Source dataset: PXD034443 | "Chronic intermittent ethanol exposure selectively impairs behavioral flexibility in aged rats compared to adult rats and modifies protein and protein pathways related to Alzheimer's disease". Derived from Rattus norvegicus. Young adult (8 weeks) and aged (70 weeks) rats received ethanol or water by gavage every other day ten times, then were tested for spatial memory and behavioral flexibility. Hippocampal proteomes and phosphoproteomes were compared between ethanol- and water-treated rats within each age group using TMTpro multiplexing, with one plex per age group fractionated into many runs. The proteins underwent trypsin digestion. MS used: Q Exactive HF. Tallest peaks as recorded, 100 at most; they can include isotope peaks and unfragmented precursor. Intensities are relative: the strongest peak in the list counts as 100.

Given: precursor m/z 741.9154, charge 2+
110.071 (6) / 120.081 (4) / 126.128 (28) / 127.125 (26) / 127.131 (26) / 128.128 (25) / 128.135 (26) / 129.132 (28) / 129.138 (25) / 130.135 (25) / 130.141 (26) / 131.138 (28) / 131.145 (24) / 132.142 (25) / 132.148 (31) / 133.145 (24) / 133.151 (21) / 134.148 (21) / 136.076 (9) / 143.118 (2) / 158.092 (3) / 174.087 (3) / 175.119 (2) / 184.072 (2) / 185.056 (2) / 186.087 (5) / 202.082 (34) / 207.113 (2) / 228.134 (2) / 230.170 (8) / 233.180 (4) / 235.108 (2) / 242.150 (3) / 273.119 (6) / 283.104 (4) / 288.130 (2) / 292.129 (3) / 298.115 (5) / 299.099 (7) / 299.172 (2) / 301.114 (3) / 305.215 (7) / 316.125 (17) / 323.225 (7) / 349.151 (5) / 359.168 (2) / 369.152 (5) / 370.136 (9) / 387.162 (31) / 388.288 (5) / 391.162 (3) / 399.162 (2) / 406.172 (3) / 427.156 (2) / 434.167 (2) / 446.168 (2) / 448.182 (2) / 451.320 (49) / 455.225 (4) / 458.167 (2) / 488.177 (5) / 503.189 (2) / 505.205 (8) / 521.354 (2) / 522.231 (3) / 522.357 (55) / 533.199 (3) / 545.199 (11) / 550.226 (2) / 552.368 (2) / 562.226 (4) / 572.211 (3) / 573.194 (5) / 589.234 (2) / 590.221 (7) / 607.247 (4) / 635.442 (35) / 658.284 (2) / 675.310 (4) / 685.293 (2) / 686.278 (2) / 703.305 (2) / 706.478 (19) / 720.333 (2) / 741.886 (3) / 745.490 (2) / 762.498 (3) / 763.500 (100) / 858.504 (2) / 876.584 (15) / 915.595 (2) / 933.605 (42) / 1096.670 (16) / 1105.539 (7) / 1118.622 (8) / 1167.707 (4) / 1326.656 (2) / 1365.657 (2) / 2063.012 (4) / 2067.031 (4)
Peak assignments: 451.320 y1 +K(+304.21), 522.357 y2 +A, 635.442 y3 +L, 706.478 y4 +A, 763.500 y5 +G, 876.584 y6 +I, 933.605 y7 +G, 1096.670 y8 +Y, 1167.707 y9 +A, 202.082 b2 +NS, 316.125 b3 +N, 387.162 b4 +A, 550.226 b5 +Y, 607.247 b6 +G, 720.333 b7 +I, 184.072 b2-18, 185.056 b2-17, 298.115 b3-18, 299.099 b3-17, 369.152 b4-18, 370.136 b4-17, 533.199 b5-17, 589.234 b6-18, 590.221 b6-17, 703.305 b7-17, 174.087 a2, 288.130 a3, 359.168 a4, 522.231 a5, 158.092 internal NA-28, 186.087 internal NA, 207.113 internal AY-28, 228.134 internal GIG, 235.108 internal AY, 242.150 internal IGA, 273.119 internal SNA, 292.129 internal AYG, 299.172 internal GIGA, 349.151 internal NAY, 406.172 internal NAYG, 136.076 Y immonium, 305.215 whole tag, 126.128 tag reporter, 127.125 tag reporter, 127.131 tag reporter, 128.128 tag reporter, 128.135 tag reporter, 129.132 tag reporter, 129.138 tag reporter, 130.135 tag reporter, 130.141 tag reporter, 131.138 tag reporter, 131.145 tag reporter, 132.142 tag reporter, 132.148 tag reporter, 133.145 tag reporter, 133.151 tag reporter, 134.148 tag reporter
Sequences that fit:
1) NSNAYGIGALAK(+304.21), 0.99
Mods: a TMTpro tag on K12; Calculated monoisotopic mass: 1481.8163 Da; Error: -0.0 ppm; Intensity explained: 86%; Cleavages seen: 10 of 11; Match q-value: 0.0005; Observed mass: 1481.816 Da; Order not fixed by the main ion series: N1-S2